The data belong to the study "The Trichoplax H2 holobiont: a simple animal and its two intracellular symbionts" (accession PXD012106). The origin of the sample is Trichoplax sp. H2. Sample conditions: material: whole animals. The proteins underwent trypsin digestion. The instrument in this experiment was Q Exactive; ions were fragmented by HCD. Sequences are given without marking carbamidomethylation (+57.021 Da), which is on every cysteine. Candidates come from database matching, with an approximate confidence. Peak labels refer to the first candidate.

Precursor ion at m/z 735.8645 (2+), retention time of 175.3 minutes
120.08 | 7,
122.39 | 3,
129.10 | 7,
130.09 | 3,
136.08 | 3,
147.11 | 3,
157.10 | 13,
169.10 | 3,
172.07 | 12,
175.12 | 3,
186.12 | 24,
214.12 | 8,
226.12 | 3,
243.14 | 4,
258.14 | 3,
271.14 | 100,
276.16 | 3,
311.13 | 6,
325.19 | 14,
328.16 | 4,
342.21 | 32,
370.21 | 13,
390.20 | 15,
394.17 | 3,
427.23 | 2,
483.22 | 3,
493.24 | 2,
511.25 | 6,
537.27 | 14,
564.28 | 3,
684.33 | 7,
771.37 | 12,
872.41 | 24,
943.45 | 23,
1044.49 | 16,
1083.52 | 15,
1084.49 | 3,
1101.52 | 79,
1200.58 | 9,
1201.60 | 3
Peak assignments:
147.11  y1
276.16  y2
390.20  y3
537.27  y4
684.33  y5
771.37  y6
872.41  y7
943.45  y8
1044.49  y9
1101.52  y10
1200.58  y11
157.10  b2
271.14  b3
370.21  b4
427.23  b5
130.09  y1-NH3
258.14  y2-H2O
1083.52  y10-H2O
1084.49  y10-NH3
511.25  b6-NH3
129.10  a2
243.14  a3
342.21  a4
172.07  internal GN
186.12  internal NV-CO
214.12  internal NV
328.16  internal GNVG
120.08  F immonium
Proposed sequence: VGNVGTATSFFNEK [firm]
Molecular formula: C65H99N17O22
Theoretical neutral mass: 1469.7151 Da
Mass error: -0.4 ppm
Explained intensity: 90%
Backbone bonds with an ion: 12 of 13
Protein: RNA helicase (TRIADDRAFT_33552, B3SCV4)
Protein positions: 457-470
Neutral mass: 1469.714 Da